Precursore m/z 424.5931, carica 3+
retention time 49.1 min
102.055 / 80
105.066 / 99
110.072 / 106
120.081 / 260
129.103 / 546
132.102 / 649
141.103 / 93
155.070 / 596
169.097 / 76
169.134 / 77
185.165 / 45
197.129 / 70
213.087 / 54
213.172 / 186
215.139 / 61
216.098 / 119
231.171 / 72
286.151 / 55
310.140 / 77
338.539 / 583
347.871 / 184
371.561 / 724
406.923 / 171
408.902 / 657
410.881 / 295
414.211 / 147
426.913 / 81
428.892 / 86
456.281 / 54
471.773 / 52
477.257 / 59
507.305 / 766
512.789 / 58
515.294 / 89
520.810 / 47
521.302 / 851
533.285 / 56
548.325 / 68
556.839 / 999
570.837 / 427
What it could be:
1. REAGFKRPVVL (confidence 99%)
Mods: none
Molecular formula: C58H98N18O14
Monoisotopic mass: 1270.7510 Da
Bond coverage: 5 of 10
Protein: Tight junction protein 2 (TJP2, Q9UDY2)
Protein's organism: Homo sapiens
Identified fragments:
521.302  b9 2+
132.102  y1
570.837  b10 2+
120.081  immonium F
414.211  b4
102.055  immonium E
231.171  y2
512.789  b9-NH3 2+
286.151  b2
471.773  b8 2+

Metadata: This sample is of Homo sapiens origin. Recorded for this sample: strain: HAP1; material: cultured cells; extract: HLA class I immunopeptides (W6/32 immunoprecipitation). These are peptides measured without any protease digest. Fragment spectra were generated by HCD and measured on Q Exactive HF.